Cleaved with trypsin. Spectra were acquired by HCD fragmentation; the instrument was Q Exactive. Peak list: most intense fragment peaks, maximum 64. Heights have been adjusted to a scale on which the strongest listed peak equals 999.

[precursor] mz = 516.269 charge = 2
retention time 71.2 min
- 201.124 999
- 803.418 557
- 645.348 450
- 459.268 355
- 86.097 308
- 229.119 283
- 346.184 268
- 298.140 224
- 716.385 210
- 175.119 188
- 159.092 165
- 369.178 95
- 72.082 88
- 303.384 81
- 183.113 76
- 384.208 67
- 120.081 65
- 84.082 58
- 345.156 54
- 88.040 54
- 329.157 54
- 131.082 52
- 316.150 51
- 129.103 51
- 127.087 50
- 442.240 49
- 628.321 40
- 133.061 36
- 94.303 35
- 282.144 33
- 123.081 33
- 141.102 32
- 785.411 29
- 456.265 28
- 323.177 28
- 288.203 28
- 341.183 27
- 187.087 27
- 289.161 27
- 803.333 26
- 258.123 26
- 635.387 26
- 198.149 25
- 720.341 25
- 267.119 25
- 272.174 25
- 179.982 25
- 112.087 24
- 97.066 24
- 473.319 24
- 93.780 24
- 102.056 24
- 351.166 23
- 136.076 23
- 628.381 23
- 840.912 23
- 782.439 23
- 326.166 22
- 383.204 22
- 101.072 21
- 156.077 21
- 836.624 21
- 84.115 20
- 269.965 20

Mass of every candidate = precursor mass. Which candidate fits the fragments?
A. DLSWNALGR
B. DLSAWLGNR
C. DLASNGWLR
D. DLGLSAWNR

B, namely DLSAWLGNR. Per candidate, the matched b and y ions number 5 for A, 10 for B, 6 for C and 4 for D.

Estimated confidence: 99%
Peaks accounted for: [(175.119, "y1"), (289.161, "y2"), (346.184, "y3"), (459.268, "y4"), (645.348, "y5"), (323.177, "y5(2+)"), (716.385, "y6"), (803.418, "y7"), (229.119, "b2"), (316.150, "b3"), (329.157, "y3-17"), (442.240, "y4-17"), (628.321, "y5-17"), (785.411, "y7-18"), (298.140, "b3-18"), (369.178, "b4-18"), (88.040, "a1"), (201.124, "a2"), (258.123, "internal-AW"), (345.156, "internal-SAW"), (86.097, "imm L/I"), (112.087, "imm R-17"), (159.092, "imm W")]